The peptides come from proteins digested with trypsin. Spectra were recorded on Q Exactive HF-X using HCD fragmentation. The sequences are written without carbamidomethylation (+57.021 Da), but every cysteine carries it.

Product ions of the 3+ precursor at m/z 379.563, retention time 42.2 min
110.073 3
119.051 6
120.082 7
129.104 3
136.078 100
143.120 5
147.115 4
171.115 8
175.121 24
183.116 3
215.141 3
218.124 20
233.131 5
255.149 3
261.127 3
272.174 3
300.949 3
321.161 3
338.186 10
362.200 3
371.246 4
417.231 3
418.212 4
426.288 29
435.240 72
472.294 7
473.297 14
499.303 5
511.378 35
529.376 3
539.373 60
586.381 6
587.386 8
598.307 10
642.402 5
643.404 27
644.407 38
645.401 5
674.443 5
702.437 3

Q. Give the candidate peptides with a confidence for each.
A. RVLGLYPYR
Probability: 99%

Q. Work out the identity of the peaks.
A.
120.082,b2-NH3(2+)
136.078,immonium Y
143.120,internal-LG-CO
171.115,internal-LG
175.121,y1
218.124,y3(2+)
233.131,internal-YP-CO
261.127,internal-YP
321.161,y2-NH3
338.186,y2
417.231,y3-H2O
418.212,y3-NH3
426.288,b4
435.240,y3
511.378,a5
539.373,b5
598.307,y4
674.443,a6
702.437,b6

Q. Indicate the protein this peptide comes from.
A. Protein translocase subunit SecA (secA, A0AAW9JZ44, Carnobacterium maltaromaticum), residues 75 to 83.

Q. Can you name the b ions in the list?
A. b4, b5 and b6.

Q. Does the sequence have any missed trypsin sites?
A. Total missed: 1 (after R1).